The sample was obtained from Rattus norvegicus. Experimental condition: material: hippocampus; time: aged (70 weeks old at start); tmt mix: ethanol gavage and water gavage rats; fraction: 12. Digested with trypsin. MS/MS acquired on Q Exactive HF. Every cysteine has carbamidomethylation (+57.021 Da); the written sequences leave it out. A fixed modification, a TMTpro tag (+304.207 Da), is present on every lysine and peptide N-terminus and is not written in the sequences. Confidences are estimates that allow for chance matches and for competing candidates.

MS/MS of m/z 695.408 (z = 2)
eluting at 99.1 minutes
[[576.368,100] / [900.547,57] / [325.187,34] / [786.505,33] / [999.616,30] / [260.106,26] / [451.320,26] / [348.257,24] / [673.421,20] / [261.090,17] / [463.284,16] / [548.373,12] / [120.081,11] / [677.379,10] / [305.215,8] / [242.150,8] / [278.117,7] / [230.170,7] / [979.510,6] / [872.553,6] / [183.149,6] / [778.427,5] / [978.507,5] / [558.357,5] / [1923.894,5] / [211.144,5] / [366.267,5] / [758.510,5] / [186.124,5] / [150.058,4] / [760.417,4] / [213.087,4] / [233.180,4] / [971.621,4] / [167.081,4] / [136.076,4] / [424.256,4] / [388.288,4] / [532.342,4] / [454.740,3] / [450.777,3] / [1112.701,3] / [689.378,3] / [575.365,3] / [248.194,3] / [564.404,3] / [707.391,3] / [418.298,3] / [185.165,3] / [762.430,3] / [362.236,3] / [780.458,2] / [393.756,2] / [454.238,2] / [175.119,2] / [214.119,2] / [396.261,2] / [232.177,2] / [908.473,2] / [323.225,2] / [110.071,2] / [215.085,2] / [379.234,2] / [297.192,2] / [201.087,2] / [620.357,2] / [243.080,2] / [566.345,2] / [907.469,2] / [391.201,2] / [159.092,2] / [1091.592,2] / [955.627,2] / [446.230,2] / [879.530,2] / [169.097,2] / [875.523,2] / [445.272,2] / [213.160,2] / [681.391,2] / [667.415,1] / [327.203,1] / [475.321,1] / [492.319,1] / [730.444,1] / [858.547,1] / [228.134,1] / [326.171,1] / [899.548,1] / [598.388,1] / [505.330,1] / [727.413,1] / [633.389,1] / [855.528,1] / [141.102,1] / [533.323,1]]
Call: GTLPLNVIQM (very high, 99%)
Mods: only the fixed ones; Intensity explained: 66%; Bonds covered: 9 of 9; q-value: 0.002; Observed mass: 1388.801 Da; Specificity: one end was not made by the enzyme; Order not fixed by the main ion series: none
Ions assigned: 150.058 [y1], 183.149 [int LP-28], 185.165 [int VI-28], 186.124 [int NV-28], 211.144 [int LP], 213.160 [int VI], 214.119 [int NV], 228.134 [int LN], 242.150 [int IQ], 260.106 [y2-18], 261.090 [y2-17], 278.117 [y2], 305.215 [cleaved tag], 325.187 [int PLN], 327.203 [int LNV], 362.236 [b1], 391.201 [y3], 424.256 [int PLNV], 445.272 [b2-18], 463.284 [b2], 548.373 [a3], 558.357 [b3-18], 576.368 [b3], 673.421 [b4], 758.510 [a5], 786.505 [b5], 872.553 [a6], 900.547 [b6], 971.621 [a7], 999.616 [b7], 1112.701 [b8]